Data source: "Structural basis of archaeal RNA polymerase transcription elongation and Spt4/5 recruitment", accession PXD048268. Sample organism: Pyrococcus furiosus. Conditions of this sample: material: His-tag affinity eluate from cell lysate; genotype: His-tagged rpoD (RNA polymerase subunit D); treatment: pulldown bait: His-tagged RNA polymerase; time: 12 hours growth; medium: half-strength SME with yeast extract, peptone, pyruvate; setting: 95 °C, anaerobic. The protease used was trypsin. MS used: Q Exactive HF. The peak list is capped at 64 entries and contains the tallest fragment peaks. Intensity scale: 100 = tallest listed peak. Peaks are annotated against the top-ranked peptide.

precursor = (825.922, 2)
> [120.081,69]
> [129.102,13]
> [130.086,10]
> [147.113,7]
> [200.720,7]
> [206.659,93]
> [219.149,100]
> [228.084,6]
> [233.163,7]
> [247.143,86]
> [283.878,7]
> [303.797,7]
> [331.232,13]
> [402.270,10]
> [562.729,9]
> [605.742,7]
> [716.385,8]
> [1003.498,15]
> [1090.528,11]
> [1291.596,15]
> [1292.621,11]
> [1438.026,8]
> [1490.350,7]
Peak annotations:
| m/z | ion |
|---|---|
| 219.15 | a2 |
| 247.14 | b2 |
| 120.08 | Imm-F |
| 1003.50 | y10 |
| 1291.60 | y13 |
| 331.23 | y3 |
| 129.10 | y1-H2O |
| 1090.53 | y11 |
| 402.27 | y4 |
| 130.09 | y1-NH3 |
| 716.39 | y7 |
| 147.11 | y1 |
Proposed peptide: VFLSNSGTEANEAALK, probability 0.99
Formula: C71H115N19O26
Theoretical neutral mass: 1649.8261 Da
Share of listed intensity explained: 68%
Cleavages seen: 8 of 15
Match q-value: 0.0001
Organism: Pyrococcus furiosus
Measured neutral mass: 1649.829 Da
Stretches of unproven order: V1-F2, S4-N5, G7-E9, A10-E12, A14-L15